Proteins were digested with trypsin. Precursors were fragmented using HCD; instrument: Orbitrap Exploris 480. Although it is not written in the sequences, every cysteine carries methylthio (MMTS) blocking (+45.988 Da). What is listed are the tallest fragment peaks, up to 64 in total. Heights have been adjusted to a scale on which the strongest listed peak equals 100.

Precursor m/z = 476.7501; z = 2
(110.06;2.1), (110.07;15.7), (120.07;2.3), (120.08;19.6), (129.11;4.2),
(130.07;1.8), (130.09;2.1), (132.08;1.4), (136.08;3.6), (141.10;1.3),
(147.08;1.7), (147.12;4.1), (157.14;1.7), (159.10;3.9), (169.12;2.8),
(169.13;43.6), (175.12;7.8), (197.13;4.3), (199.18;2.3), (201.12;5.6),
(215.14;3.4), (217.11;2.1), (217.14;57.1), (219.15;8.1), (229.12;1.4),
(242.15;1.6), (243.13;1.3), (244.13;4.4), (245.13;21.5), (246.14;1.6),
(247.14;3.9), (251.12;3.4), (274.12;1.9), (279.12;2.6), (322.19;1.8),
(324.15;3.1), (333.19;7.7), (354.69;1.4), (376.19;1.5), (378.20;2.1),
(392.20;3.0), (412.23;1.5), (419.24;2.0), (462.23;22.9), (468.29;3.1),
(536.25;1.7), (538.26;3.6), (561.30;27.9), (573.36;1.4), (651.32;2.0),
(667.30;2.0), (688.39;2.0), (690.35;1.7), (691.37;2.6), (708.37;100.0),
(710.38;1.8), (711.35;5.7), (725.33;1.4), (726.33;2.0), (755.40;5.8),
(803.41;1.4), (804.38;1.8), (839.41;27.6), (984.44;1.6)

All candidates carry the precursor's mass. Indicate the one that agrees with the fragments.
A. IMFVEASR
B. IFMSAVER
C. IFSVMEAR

IMFVEASR, labeled A.

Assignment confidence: firm, 99%
Assignments: {"201.12": "int. VE-CO", "217.14": "a2+", "219.15": "int. FV-CO", "229.12": "int. VE", "245.13": "b2+", "247.14": "int. FV", "251.12": "int. MF-CO", "279.12": "int. MF", "333.19": "y3+", "354.69": "y6++", "392.20": "b3+", "462.23": "y4+", "561.30": "y5+", "708.37": "y6+", "839.41": "y7+"}